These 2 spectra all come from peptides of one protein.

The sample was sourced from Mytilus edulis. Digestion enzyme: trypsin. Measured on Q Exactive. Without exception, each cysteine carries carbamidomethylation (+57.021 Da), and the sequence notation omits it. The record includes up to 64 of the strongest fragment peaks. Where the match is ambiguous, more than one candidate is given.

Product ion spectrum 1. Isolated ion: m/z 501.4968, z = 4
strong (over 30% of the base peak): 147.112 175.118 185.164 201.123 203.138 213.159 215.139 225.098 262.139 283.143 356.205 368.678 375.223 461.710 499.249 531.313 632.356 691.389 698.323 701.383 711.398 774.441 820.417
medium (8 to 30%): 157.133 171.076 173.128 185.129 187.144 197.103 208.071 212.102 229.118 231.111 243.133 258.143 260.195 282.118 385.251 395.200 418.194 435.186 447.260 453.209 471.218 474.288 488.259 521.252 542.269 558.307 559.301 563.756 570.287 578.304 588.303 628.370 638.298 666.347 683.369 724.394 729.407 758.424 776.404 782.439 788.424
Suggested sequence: SHGIFHGADFGTGSTGVLDK 99%
Assignments: b9^2+ (461.710) | b2 (225.098) | y5 (531.313) | y2 (262.139) | y3 (375.223) | y1 (147.112) | y6 (632.356) | b7^2+ (368.678) | y7-H2O (701.383) | b3 (282.118) | int. TGV (258.143) | b11^2+ (563.756) | b4 (395.200) | b5 (542.269) | a2 (197.103) | y8 (776.404) | y4 (474.288)

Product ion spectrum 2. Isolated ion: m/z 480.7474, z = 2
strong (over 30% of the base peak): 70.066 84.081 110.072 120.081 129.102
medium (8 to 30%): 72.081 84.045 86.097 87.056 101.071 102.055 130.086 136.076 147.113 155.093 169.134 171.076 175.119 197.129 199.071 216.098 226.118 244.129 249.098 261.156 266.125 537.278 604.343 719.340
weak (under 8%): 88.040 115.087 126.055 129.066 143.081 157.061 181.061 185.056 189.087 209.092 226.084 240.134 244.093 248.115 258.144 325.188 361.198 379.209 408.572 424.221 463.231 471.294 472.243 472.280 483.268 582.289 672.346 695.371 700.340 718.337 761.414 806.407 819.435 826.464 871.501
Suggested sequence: HQITGYNK 99%
Assignments: y1-H2O (129.102) | imm(H) (110.072) | imm(K-NH3) (84.081) | b2 (266.125) | y1 (147.113) | imm(Y) (136.076) | y1-NH3 (130.086) | imm(N) (87.056) | imm(Q-NH3) (84.045) | b2-NH3 (249.098) | y2 (261.156) | imm(Q) (101.071) | y2-NH3 (244.129) | b5 (537.278) | imm(L/I) (86.097) | b3-H2O (361.198) | y6 (695.371) | y5 (582.289) | b3 (379.209) | b6 (700.340) | b4-NH3 (463.231) | y3 (424.221) | y7-NH3 (806.407) | a6 (672.346) | b2-H2O (248.115)

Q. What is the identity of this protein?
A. CPD (MEDL_19224, A0A8S3RAL8).